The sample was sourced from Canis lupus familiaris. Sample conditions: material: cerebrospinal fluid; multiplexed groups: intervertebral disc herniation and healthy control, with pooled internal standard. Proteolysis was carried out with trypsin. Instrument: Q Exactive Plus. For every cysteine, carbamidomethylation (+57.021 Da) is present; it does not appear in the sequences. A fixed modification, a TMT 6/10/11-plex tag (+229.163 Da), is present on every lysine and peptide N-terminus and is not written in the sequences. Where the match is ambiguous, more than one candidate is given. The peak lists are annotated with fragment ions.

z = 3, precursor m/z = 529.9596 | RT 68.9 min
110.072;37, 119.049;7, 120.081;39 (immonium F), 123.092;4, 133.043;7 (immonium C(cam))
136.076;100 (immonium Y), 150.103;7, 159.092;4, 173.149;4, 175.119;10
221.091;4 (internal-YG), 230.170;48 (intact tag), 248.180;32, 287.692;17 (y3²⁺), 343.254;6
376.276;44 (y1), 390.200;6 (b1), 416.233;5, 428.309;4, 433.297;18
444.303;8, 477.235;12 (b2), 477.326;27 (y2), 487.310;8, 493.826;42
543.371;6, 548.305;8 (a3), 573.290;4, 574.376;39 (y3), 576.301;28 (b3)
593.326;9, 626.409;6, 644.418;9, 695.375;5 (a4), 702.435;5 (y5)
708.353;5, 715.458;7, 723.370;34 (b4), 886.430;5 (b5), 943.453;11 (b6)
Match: CSVFYGAPTK
P(correct): 99%
Molecular formula: C67[13C]8H116N14[15N]2O19S
Monoisotopic mass: 1586.8532 Da
Precursor error: +2.3 ppm
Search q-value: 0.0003
Observed mass: 1586.857 Da